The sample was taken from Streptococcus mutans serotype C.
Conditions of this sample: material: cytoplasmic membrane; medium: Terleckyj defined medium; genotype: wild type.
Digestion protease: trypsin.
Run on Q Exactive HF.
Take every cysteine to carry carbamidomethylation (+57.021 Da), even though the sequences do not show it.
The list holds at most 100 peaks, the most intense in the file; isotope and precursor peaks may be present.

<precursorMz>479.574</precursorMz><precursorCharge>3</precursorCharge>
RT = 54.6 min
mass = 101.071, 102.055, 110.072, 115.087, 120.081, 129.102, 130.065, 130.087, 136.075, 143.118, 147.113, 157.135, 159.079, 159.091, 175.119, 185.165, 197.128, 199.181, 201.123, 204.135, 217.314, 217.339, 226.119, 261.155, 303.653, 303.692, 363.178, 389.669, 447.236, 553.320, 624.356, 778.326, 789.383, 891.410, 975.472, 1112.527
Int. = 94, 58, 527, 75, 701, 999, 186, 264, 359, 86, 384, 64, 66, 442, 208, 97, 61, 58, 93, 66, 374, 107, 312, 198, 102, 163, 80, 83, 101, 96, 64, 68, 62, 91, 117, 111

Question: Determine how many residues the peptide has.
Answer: Number of residues: 11.

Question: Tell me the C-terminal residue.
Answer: That is lysine (K).

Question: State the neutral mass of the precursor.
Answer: It is 1435.700 Da, since (m/z − 1.00728) × 3 gives that value.

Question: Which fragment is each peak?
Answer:
y1 +K	147.113
y2 +N	261.155
y3 +W	447.236
y6 +NDL	789.383
y7 +W	975.472
y8 +H	1112.527
b2 +VP	197.128
y1-H2O	129.102
y1-NH3	130.087
int(PQH)	363.178
int(PQHWND)	778.326
imm(Q)	101.071
imm(H)	110.072
imm(W)	159.091

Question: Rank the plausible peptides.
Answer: VPQHWNDLWNK
Chance of being right: 99%